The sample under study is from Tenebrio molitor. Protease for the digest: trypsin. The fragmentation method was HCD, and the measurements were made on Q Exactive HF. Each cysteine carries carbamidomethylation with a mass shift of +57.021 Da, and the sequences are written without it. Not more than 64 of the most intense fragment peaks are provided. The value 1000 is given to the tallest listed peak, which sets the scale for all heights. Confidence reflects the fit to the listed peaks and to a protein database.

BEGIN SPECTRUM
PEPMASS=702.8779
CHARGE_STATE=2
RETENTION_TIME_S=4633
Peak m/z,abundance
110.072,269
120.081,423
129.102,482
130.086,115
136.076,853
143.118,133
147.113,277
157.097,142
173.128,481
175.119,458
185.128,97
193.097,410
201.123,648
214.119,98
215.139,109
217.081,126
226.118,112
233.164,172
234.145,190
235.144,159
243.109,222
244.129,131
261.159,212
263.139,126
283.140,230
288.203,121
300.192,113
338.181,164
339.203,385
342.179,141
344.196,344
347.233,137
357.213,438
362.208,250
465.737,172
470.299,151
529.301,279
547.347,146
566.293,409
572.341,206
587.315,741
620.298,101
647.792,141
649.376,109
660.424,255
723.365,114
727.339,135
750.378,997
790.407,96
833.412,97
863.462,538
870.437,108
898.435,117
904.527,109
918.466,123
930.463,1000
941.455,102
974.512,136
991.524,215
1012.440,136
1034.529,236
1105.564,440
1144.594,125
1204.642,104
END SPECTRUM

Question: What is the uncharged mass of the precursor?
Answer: Neutral mass: 1403.741 Da; formula: (m/z − 1.00728) × 2.

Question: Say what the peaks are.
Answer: y1 +R at 175.119; y5 at 587.315; y6 +Y at 750.378; y7 +I at 863.462; y8 +Q at 991.524; y9 +N at 1105.564; y10 +V at 1204.642; b2 +SL at 201.123; b3 +V at 300.192; a2 at 173.128; internal-VNQ at 342.179; imm. Y at 136.076

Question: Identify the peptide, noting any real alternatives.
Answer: SLVNQIYPVSER (high)

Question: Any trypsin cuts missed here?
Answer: Missed cleavages: none.

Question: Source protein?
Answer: PCI domain-containing protein (GEV33_012549, A0A8J6H9J6), residues 158 to 169.